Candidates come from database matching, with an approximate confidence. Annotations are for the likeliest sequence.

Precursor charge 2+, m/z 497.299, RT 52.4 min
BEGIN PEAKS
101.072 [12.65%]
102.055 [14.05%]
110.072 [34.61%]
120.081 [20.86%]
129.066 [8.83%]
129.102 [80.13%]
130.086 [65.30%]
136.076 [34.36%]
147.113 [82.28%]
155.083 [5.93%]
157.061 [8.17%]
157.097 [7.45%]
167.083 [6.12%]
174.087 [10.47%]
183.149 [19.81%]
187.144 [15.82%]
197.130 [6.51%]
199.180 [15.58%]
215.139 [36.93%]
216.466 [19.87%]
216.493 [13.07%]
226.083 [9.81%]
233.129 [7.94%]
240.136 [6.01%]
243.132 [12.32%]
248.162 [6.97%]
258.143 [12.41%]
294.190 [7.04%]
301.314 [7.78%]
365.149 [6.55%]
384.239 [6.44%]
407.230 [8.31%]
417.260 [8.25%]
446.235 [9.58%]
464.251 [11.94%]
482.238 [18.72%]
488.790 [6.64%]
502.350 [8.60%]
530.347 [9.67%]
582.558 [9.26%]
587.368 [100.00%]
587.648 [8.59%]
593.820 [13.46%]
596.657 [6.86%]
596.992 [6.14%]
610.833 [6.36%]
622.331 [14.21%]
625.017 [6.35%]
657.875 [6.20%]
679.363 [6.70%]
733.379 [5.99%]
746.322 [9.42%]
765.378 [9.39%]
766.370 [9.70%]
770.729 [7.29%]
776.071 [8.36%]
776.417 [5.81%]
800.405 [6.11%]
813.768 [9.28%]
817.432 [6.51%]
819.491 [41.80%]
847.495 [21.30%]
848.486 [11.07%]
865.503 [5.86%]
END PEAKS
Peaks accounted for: [(587.368, "b5"), (147.113, "y1"), (129.102, "y1-H2O"), (130.086, "y1-NH3"), (819.491, "a7"), (136.076, "imm(Y)"), (847.495, "b7"), (120.081, "imm(F)"), (464.251, "y4"), (530.347, "b4"), (502.350, "a4"), (407.230, "y3"), (417.260, "b3"), (294.190, "b5²⁺"), (488.790, "prec-NH3²⁺")]
Best hit: RLFLGPYK (strong)
Molecular formula: C49H76N12O10 | Theoretical neutral mass: 992.5807 Da | Measured neutral mass: 992.583 Da

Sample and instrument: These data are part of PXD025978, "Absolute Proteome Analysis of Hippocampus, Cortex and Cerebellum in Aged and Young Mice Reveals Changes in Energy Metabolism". The sample originates from Mus musculus. Sample conditions: strain: C57BL/10J; extract: SDS lysate, MED FASP LysC and trypsin digest. Proteins were proteolysed with trypsin. The fragmentation method was HCD, and the measurements were made on Q Exactive HF.